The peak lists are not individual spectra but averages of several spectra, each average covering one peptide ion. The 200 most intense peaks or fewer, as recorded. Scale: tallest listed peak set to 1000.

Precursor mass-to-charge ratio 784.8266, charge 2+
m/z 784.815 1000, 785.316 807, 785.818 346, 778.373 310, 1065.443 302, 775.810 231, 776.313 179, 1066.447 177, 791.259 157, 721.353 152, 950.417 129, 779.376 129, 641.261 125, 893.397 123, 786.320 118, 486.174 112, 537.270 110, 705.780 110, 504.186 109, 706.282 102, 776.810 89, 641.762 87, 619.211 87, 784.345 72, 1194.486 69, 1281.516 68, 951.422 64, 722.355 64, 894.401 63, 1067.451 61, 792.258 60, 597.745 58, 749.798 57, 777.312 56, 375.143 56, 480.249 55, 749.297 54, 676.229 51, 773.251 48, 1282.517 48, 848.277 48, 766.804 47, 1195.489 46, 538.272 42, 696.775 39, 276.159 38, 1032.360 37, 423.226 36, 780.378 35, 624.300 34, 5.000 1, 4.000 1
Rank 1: ASESEN[+0.9840]GDGPSGGFTR
How sure: secure
Competing matches: -
Modifications: deamidation on N6
Calculated mass: 1567.6387 Da
Stretches of unproven order: T15-R16
Explained peaks: y(2) 276.159 | b(4) 375.143 | y(3) 423.226 | y(4) 480.249 | b(5)-18 486.174 | b(5) 504.186 | y(5) 537.270 | y(5) M+1 538.272 | y(12)^2 597.745 | b(6) 619.211 | y(6) 624.300 | y(13)^2 641.261 | y(13)^2 M+1 641.762 | b(7) 676.229 | y(14)-18^2 696.775 | y(14)^2 705.780 | y(14)^2 M+1 706.282 | y(7) 721.353 | y(7) M+1 722.355 | y(15)^2 749.297 | y(15)^2 M+1 749.798 | b(8)-18 773.251 | precursor-18^2 775.810 | precursor-18^2 M+1 776.313 | precursor-18^2 M+2 776.810 | precursor-18^2 M+3 777.312 | y(8) 778.373 | y(8) M+1 779.376 | y(8) M+2 780.378 | precursor^2 784.815 | precursor^2 M+1 785.316 | precursor^2 M+2 785.818 | precursor^2 M+3 786.320 | b(8) 791.259 | b(8) M+1 792.258 | b(9) 848.277 | y(9) 893.397 | y(9) M+1 894.401 | y(10) 950.417 | y(10) M+1 951.422 | b(11) 1032.360 | y(11) 1065.443 | y(11) M+1 1066.447 | y(11) M+2 1067.451 | y(12) 1194.486 | y(12) M+1 1195.489 | y(13) 1281.516 | y(13) M+1 1282.517

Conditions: The sample is from Zea mays. The fragmentation method was CID.